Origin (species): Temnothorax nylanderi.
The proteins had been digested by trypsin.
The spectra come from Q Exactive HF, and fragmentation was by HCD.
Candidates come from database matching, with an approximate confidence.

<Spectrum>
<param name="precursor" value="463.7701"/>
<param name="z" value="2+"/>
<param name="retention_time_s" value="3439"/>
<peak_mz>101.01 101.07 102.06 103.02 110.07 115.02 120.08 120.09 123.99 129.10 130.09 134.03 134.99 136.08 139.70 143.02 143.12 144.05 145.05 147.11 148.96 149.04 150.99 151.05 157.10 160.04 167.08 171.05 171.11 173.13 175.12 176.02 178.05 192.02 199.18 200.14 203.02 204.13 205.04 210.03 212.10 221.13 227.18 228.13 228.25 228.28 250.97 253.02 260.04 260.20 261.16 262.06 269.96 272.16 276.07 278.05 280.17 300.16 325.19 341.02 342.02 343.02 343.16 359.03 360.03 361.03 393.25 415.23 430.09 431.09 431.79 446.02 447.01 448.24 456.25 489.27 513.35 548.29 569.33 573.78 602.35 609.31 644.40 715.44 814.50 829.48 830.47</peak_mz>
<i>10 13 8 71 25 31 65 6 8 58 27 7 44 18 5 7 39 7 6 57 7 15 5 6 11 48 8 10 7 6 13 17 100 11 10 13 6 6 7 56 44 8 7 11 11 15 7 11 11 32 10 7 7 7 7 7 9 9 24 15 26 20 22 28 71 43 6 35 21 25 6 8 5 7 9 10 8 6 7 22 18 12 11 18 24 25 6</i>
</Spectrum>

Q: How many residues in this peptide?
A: Length: 8 residues.

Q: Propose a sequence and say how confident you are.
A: PNIINDIK (near certain, 99%)

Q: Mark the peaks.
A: 147.11 y1 +K | 260.20 y2 +I | 489.27 y4 +ND | 602.35 y5 +I | 715.44 y6 +I | 829.48 y7 +N | 212.10 b2 +PN | 325.19 b3 +I | 129.10 y1-H2O | 130.09 y1-NH3

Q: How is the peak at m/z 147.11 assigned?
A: For m/z 147.11, the assignment is y1: the last residue (K), charge 1+.

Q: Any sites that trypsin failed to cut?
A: Zero missed sites.

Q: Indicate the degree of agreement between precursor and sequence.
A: The calculated m/z comes out at 463.7689, for an error of +2.6 ppm.